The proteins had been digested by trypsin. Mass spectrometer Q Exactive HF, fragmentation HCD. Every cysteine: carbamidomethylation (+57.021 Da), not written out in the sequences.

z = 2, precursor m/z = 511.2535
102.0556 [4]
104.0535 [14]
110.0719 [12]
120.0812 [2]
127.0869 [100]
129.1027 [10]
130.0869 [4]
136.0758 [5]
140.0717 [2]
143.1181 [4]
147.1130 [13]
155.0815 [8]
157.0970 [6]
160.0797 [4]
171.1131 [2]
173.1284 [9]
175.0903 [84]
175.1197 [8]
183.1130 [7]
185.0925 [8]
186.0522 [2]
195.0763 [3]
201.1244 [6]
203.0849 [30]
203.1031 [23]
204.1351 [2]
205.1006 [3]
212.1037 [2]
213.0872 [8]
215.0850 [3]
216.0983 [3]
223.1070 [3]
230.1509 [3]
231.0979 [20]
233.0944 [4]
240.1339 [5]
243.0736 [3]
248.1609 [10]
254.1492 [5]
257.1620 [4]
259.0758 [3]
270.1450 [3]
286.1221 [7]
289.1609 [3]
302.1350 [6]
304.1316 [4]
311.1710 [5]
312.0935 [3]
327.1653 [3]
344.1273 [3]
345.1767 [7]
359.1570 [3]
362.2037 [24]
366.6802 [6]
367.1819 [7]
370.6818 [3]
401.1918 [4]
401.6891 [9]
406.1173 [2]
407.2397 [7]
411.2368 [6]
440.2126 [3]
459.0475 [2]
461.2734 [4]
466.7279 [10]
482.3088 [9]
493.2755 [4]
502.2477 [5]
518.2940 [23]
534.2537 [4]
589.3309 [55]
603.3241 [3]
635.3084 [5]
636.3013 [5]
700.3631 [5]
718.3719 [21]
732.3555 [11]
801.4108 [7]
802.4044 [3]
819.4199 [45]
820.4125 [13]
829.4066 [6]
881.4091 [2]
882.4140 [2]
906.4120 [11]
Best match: AMTEAGVNTK
Match confidence: 0.99
Monoisotopic mass: 1020.4910 Da | Error: +1.4 ppm | Intensity explained: 57% | Backbone bonds with an ion: 8 of 9 | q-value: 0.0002 | Precursor neutral mass: 1020.492 Da | Residues whose order the peaks leave open: A1-M2
Fragment matches:
immonium E: 102.0556
immonium M: 104.0535
y1-H2O: 129.1027
y1-NH3: 130.0869
y1: 147.1130
internal GV: 157.0970
a2: 175.0903
b2: 203.0849
internal TE-CO: 203.1031
internal MT-CO: 205.1006
internal TE-H2O: 213.0872
internal MT-H2O: 215.0850
internal NT: 216.0983
y2-H2O: 230.1509
internal TE: 231.0979
internal MT: 233.0944
y2: 248.1609
b3-H2O: 286.1221
internal TEA: 302.1350
b3: 304.1316
y3-NH3: 345.1767
internal TEAG: 359.1570
y3: 362.2037
y4: 461.2734
y9-H2O^2: 466.7279
prec-H2O^2: 502.2477
y5: 518.2940
y6: 589.3309
y7-H2O: 700.3631
y7: 718.3719
y8-H2O: 801.4108
y8: 819.4199